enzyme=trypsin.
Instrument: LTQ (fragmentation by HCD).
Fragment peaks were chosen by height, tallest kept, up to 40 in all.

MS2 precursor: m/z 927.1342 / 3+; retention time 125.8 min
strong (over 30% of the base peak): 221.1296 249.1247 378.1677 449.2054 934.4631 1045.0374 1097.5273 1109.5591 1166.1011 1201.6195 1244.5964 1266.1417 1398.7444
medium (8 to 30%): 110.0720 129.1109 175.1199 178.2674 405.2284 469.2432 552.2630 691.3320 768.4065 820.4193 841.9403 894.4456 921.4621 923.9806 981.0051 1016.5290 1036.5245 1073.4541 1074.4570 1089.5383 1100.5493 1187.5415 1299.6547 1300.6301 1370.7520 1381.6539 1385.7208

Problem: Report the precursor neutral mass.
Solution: 2778.381 Da, which is the difference m/z − 1.00728 multiplied by 3.

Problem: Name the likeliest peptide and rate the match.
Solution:
1. TFEALEGANRPIVHFYNSTSELQR | 0.99

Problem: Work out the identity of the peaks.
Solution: 1109.5591 = y19 2+ | 221.1296 = a2 | 1045.0374 = y18 2+ | 1097.5273 = y9 | 1166.1011 = y20 2+ | 1201.6195 = y21 2+ | 1244.5964 = y10 | 1266.1417 = y22 2+ | 249.1247 = b2 | 1398.7444 = b13 | 378.1677 = b3 | 934.4631 = y8 | 449.2054 = b4 | 110.0720 = imm H | 768.4065 = b14 2+ | 691.3320 = b6 | 820.4193 = y7 | 175.1199 = y1 | 1381.6539 = y11 | 841.9403 = b15 2+ | 1370.7520 = a13 | 981.0051 = y16 2+ | 923.9806 = y15 2+ | 1100.5493 = y19-H2O 2+ | 921.4621 = p-NH3 3+ | 1016.5290 = y17 2+ | 1036.5245 = y18-NH3 2+ | 1089.5383 = b10